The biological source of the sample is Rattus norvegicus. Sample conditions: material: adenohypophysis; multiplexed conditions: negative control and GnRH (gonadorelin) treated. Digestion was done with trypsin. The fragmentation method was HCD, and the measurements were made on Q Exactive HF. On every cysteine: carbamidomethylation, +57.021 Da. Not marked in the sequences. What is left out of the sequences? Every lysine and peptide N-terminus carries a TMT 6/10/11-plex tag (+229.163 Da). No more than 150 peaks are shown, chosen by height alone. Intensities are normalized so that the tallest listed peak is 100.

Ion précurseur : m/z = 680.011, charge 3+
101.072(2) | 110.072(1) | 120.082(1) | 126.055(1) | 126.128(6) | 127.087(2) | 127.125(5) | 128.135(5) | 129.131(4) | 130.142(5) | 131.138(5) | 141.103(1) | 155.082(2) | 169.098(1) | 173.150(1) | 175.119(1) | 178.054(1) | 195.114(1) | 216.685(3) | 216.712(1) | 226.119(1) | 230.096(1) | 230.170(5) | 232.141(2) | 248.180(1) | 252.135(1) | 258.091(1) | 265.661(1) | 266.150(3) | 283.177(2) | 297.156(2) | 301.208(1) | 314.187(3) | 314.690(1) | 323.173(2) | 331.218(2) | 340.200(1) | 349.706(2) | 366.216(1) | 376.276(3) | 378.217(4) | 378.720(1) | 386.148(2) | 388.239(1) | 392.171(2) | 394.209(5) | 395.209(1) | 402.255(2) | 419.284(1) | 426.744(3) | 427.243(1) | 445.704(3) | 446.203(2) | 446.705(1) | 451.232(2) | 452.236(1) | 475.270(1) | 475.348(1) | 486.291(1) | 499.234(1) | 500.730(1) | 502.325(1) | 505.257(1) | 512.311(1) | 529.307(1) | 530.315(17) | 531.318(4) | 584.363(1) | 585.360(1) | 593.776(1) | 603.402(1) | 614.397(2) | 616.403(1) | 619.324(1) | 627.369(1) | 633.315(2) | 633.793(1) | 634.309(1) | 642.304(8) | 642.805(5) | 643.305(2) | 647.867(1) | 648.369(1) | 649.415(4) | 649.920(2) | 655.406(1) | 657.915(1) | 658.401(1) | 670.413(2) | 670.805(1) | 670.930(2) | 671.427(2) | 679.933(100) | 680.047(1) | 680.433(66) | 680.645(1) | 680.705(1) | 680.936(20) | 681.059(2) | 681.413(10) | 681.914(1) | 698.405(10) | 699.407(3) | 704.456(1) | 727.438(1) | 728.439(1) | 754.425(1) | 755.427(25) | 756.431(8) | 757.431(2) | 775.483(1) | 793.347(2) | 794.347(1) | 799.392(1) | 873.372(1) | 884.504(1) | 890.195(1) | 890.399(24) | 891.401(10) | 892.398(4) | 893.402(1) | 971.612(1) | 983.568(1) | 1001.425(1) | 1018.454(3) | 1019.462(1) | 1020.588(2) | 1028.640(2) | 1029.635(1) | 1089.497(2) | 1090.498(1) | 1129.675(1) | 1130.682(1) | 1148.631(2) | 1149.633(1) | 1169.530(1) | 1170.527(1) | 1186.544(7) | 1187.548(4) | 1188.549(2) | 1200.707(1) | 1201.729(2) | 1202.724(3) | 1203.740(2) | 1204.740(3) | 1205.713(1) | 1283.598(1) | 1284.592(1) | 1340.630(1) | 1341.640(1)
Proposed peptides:
- ATQPAGPPAQPCQLCGR 99%
Modified residues: only the fixed ones | Calculated mass: 2037.0087 Da | Matched intensity: 46% | Backbone bonds with an ion: 16 of 16 | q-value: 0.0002 | Protein's organism: Rattus norvegicus | Measured neutral mass: 2037.011 Da
What each peak is:
755.427	b(6)
890.399	y(7)
530.315	b(3)
698.405	b(5)
891.401	y(7)+i
756.431	b(6)+i
642.304	y(11)^2
1186.544	y(10)
126.128	tag reporter
394.209	int. PPAQ
642.805	y(11)^2+i
127.125	tag reporter
128.135	tag reporter
130.142	tag reporter
230.170	cleaved tag
131.138	tag reporter
129.131	tag reporter
1187.548	y(10)+i
892.398	y(7)+2i
531.318	b(3)+i
445.704	y(7)^2
699.407	b(5)+i
1018.454	y(8)
266.150	int. PPA
643.305	y(11)^2+2i
297.156	int. QPA
392.171	y(3)
793.347	y(6)
155.082	int. GP
670.413	a(5)
633.315	y(5)
402.255	b(2)
127.087	int. GP-CO
1148.631	b(10)
757.431	b(6)+2i
1089.497	y(9)
1188.549	y(10)+2i
232.141	y(2)
323.173	int. PAGP
101.072	Imm-Q
446.203	y(7)^2+i
386.148	int. QPC
175.119	y(1)
1340.630	y(12)
226.119	int. QP
301.208	b(1)
1001.425	y(8)-NH3
1283.598	y(11)
258.091	int. PC
505.257	y(4)
502.325	a(3)
395.209	int. PPAQ+i
627.369	b(4)
1019.462	y(8)+i
252.135	int. GPP
1341.640	y(12)+i
169.098	int. PA
1169.530	y(10)-NH3
873.372	y(7)-NH3
141.103	int. PA-CO
1090.498	y(9)+i
593.776	y(10)^2
1149.633	b(10)+i
195.114	int. PP
893.402	y(7)+3i
446.705	y(7)^2+2i
1284.592	y(11)+i
499.234	int. PCQL
230.096	int. PC-CO
794.347	y(6)+i
1170.527	y(10)-NH3+i
633.793	y(11)-NH3^2
Probable co-eluting peptide: TGPVATQVK/2 at m/z 679.93, with y(1) 376.276, b(2) 388.239, y(2) 475.348, b(4) 584.363, y(3) 603.402, y(4) 704.456, b(7) 884.504, y(7) 971.612